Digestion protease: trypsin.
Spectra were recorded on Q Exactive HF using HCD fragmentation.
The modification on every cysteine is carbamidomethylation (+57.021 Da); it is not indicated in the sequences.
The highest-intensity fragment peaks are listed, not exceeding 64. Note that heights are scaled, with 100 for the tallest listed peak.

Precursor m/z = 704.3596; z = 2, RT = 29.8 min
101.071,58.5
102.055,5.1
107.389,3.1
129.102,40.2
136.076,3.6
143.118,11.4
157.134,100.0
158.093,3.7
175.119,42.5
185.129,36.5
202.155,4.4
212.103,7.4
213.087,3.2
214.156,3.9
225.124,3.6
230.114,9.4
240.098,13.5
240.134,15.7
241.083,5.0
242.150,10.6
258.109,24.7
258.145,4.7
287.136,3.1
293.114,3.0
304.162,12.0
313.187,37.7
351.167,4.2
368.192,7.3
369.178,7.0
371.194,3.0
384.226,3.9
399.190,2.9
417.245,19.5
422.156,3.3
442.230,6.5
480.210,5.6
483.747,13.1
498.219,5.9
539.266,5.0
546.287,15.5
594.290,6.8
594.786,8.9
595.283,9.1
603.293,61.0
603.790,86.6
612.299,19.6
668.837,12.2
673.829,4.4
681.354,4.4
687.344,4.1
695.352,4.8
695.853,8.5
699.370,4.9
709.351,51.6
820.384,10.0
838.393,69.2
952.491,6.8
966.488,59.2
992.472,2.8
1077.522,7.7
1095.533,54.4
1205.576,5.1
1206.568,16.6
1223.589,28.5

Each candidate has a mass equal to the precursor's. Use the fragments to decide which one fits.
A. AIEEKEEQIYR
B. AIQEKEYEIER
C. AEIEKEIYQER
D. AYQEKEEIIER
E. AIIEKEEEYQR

Choose B, AIQEKEYEIER.

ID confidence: confident, 99%
Ions assigned:
175.119 y1+ +R
304.162 y2+ +E
417.245 y3+ +I
546.287 y4+ +E
709.351 y5+ +Y
838.393 y6+ +E
966.488 y7+ +K
483.747 y7++
1095.533 y8+ +E
1223.589 y9+ +Q
612.299 y9++
668.837 y10++ +I
185.129 b2+ +AI
313.187 b3+ +Q
442.230 b4+ +E
699.370 b6+ +KE
158.093 y1-NH3+
287.136 y2-NH3+
820.384 y6-H2O+
1077.522 y8-H2O+
539.266 y8-H2O++
1205.576 y9-H2O+
1206.568 y9-NH3+
603.293 y9-H2O++
603.790 y9-NH3++
681.354 b6-H2O+
157.134 a2+
695.352 precursor-H2O++
214.156 internal-IQ-CO
230.114 internal-QE-CO
240.098 internal-QE-H2O
240.134 internal-EK-H2O
242.150 internal-IQ
258.109 internal-QE
258.145 internal-EK
293.114 internal-EY
371.194 internal-IQE
422.156 internal-EYE
101.071 immonium Q
102.055 immonium E
136.076 immonium Y